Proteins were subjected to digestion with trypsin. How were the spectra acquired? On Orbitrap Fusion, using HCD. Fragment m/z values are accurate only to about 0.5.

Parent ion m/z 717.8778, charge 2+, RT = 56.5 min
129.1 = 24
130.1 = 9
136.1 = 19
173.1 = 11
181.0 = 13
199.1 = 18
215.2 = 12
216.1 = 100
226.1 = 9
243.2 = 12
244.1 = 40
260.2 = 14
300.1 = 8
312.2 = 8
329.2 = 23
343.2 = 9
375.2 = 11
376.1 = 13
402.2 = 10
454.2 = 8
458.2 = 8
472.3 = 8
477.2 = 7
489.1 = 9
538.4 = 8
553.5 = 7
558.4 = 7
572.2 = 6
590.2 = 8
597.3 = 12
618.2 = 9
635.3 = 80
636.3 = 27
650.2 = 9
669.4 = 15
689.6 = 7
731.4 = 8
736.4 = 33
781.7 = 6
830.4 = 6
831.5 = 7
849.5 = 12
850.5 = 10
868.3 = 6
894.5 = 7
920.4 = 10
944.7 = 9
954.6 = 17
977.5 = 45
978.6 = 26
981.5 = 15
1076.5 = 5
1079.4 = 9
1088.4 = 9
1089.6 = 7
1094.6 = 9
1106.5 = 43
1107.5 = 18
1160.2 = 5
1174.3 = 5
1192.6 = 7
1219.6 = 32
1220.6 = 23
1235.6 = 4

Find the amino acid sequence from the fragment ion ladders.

The neutral mass of the precursor (m/z 717.8778, 2+) is 1433.741 Da.

Stepping through the y ions from the C-terminus, beginning from water plus a proton (19.018):
y2 260.2: +241.2 = perhaps K/Q + L/I (order unknown)
y3 375.2: +115.0 = D
y4 538.4: +163.2 = Y
y5 635.3: +96.9 = P
y6 736.4: +101.1 = T
y7 849.5: +113.1 = L/I
y8 920.4: +70.9 = A
y9 977.5: +57.1 = G
y10 1106.5: +129.0 = E
y11 1219.6: +113.1 = L/I
What is left from the last y ion to MH+: 215.1 = perhaps K/Q + S, or N + T (order unknown)

b ladder from the N-terminus, baseline proton = 1.007:
b2 216.1: +215.1 = perhaps K/Q + S, or N + T (order unknown)
b3 329.2: +113.1 = L/I
b4 458.2: +129.0 = E

What the steps support is {215.1}LEGALTPYD{241.2}; they leave the rest open. L stands for leucine or isoleucine, which have the same mass.

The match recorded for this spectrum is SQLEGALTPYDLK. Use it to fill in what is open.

215.1 = SQ (calculated 215.091)
241.2 = LK (calculated 241.179)
The peptide's calculated mass is 1433.740 Da.

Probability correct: 99%
Peak assignments: 129.1 y1-H2O, 136.1 Imm-Y, 199.1 b2-NH3, 216.1 b2, 243.2 y2-NH3, 260.2 y2, 312.2 b3-NH3, 329.2 b3, 375.2 y3, 458.2 b4, 538.4 y4, 618.2 y5-NH3, 635.3 y5, 636.3 y5 13C, 736.4 y6, 831.5 y7-H2O, 849.5 y7, 920.4 y8, 977.5 y9, 978.6 y9 13C, 1106.5 y10, 1107.5 y10 13C, 1219.6 y11, 1220.6 y11 13C